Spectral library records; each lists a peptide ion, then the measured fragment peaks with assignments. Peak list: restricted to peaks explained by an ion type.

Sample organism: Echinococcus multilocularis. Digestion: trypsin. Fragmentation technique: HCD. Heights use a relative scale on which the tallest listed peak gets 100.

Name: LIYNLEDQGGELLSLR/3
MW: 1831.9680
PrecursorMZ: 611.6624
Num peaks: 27
136.08 58 immonium Y
158.09 12 y1-NH3
173.13 21 LS-CO internal
175.12 59 y1
187.07 28 GE internal
199.18 84 a2
200.14 21 NL-CO internal
201.12 18 LS internal
215.14 13 LE-CO internal
227.18 41 b2
228.13 13 NL internal
243.13 12 LE internal
244.09 28 DQ internal
271.17 10 y2-NH3
278.11 41 YN internal
288.20 19 y2
357.17 12 NLE internal
375.23 92 y3
391.20 26 IYN internal
488.32 100 y4
504.28 18 b4
601.40 66 y5
617.37 13 b5
730.45 18 y6
787.47 35 y7
844.49 74 y8
955.53 14 y9-NH3
Conf.: 99%

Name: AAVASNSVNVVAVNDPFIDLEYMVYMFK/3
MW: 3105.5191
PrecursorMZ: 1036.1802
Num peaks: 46
214.12 23 VN internal
217.13 80 PF-CO internal
229.12 18 ID internal
230.08 20 ND internal
242.15 66 b3
245.13 71 PF internal
267.12 13 YM-CO internal
276.17 14 y2-H2O
285.15 17 AVN internal
285.19 13 a4
294.18 83 y2
295.11 26 YM internal
313.19 44 b4
327.13 13 NDP internal
329.14 19 VND internal
358.21 15 PFI internal
360.15 30 ASNS internal
384.22 18 NVVA internal
394.18 16 YMV internal
425.22 67 y3
473.24 68 DPFI internal
583.28 19 b7-H2O
584.27 24 b7-NH3
588.28 100 y4
601.30 33 b7
682.35 16 b8-H2O
683.33 15 b8-NH3
687.36 38 y5
700.36 15 b8
715.36 19 PFIDLE internal
796.40 13 b9-H2O
797.38 18 b9-NH3
814.40 27 b9
818.39 33 y6
848.40 14 y13^2
895.46 20 b10-H2O
896.45 35 b10-NH3
913.47 83 b10
981.46 46 y7
995.51 15 b11-NH3
1012.53 28 b11
1110.50 40 y8
1223.58 30 y9
1338.62 64 y10
1451.70 29 y11
1695.80 26 y13
Conf.: 99%

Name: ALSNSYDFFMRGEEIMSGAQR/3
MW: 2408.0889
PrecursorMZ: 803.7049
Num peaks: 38
173.13 5 LS-CO internal
174.09 3 SN-CO internal
175.12 22 y1
185.13 51 b2
187.07 5 GE internal
201.12 12 LS internal
202.08 22 SN internal
244.17 4 a3
254.15 6 b3-H2O
271.10 6 SNS-H2O internal
272.16 9 b3
286.15 5 y2-NH3
289.11 9 SNS internal
366.13 5 SYD internal
431.23 10 y4
501.24 3 y5-NH3
518.27 24 y5
617.31 11 y11^2
649.31 21 y6
682.82 12 y12^2
756.36 22 y13^2
762.39 17 y7
821.37 3 y14-NH3^2
829.89 72 y14^2
878.89 5 y15-NH3^2
887.41 46 y15^2
891.43 13 y8
968.94 46 y16^2
1003.45 5 y9-NH3
1003.94 6 y17-NH3^2
1012.45 50 y17^2
1069.47 32 y18^2
1077.50 17 y10
1103.98 9 y19-H2O^2
1104.48 32 y19-NH3^2
1112.99 100 y19^2
1216.56 5 y11-NH3
1347.60 4 y12-NH3
Conf.: 99%

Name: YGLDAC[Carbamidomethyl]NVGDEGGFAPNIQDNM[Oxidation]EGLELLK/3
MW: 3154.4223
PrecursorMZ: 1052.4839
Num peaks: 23
221.09 28 b2
260.20 100 y2
325.19 90 PNI internal
373.28 65 y3
374.15 22 C[Carbamidomethyl]NV internal
449.20 22 b4
453.24 38 PNIQ internal
502.32 54 y4
672.43 59 y6
783.41 25 y14-CH4SO^2
815.41 84 y14^2
876.36 30 b8-NH3
893.38 49 b8
948.51 21 y8
1062.56 46 y9
1065.43 21 b10
1113.58 49 y10-CH4SO
1177.58 82 y10
1241.64 46 y11-CH4SO
1288.60 35 y11-NH3
1305.64 68 y11
1308.51 45 b13
1629.81 41 y14
Conf.: 99%